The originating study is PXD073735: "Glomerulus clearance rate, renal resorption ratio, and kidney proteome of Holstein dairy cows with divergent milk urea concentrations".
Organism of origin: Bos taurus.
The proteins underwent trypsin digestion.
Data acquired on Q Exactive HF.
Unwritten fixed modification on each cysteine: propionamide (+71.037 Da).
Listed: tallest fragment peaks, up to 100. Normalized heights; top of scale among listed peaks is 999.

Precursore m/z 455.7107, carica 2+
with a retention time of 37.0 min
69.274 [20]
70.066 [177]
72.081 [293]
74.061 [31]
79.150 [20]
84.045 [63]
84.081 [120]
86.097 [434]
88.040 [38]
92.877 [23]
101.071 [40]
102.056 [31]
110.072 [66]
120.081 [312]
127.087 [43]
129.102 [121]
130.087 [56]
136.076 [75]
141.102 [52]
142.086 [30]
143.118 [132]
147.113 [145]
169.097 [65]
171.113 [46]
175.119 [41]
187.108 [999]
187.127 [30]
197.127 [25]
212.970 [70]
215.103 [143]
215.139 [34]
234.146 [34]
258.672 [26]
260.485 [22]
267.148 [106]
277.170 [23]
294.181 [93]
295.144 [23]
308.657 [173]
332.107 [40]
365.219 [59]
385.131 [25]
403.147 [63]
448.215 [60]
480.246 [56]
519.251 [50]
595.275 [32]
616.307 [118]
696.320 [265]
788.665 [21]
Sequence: DVTDDAFK
Confidence in the match: firm, 99%
Alternatives: none found
Modified residues: none; Chemical formula: C39H59N9O16; Precursor mass error: -1.2 ppm; Matched intensity: 57%; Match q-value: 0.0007; Protein match: Formimidoyltransferase-cyclodeaminase (FTCD, A0A3Q1MBB6); Organism: Bos taurus
Peak assignments:
187.11 → a2
120.08 → immonium F
72.08 → immonium V
696.32 → y6
147.11 → y1
215.10 → b2
129.10 → y1-H2O
84.08 → immonium K-NH3
294.18 → y2
403.15 → int TDDA
365.22 → y3
130.09 → y1-NH3
480.25 → y4
332.11 → int TDD
88.04 → a1
595.28 → y5
74.06 → immonium T